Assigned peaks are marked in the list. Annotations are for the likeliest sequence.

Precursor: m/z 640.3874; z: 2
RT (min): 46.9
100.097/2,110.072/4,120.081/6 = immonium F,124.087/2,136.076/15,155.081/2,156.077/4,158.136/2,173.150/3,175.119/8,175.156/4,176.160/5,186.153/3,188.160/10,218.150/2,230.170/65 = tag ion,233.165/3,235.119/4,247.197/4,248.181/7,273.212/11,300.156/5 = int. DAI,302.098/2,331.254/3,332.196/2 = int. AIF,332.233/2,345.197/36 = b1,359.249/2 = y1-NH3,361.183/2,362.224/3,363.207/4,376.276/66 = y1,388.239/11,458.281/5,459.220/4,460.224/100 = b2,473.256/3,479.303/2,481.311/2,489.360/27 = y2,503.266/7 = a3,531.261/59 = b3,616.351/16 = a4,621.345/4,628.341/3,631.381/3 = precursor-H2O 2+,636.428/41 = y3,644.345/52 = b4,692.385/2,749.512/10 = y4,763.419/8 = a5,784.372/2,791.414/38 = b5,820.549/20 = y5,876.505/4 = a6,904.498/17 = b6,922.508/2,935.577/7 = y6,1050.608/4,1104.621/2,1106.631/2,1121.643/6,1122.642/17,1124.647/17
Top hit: (+229.16)-DDAIFIK(+229.16), probability 99%
Theoretical neutral mass: 1278.7589 Da | Bond coverage: 6 of 6 | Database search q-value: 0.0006 | Protein: TNF receptor-associated factor 2 (Traf2, P39429) | Residues: 487-493 | Neutral mass: 1278.760 Da

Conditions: Organism of origin: Mus musculus. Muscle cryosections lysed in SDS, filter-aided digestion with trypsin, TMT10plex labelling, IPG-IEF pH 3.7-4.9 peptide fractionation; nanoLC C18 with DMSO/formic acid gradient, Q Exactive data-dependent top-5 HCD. Proteolysis was carried out with trypsin. Instrument and fragmentation method: Q Exactive, HCD.